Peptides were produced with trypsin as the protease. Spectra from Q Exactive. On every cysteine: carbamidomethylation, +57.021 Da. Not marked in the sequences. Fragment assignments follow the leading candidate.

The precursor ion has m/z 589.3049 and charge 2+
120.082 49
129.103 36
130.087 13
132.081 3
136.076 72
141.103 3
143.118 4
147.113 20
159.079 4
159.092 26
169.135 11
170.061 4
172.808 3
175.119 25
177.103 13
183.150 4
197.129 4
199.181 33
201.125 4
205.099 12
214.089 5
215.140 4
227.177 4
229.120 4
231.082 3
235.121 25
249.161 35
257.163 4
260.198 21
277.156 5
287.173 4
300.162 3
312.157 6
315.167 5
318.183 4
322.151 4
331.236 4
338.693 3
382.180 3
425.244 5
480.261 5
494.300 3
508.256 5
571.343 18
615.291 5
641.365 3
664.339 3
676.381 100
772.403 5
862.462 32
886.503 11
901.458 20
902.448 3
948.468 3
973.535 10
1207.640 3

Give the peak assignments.
  120.082 imm. F
  129.103 y1-18
  130.087 y1-17
  136.076 imm. Y
  147.113 y1
  249.161 a2
  260.198 y2
  277.156 b2
  331.236 y3
  382.180 internal FYA
  494.300 y4
  641.365 y5
  772.403 y6
  901.458 y7

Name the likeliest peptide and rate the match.
YLEMFYALK
Confidence in the match: very strong, 99%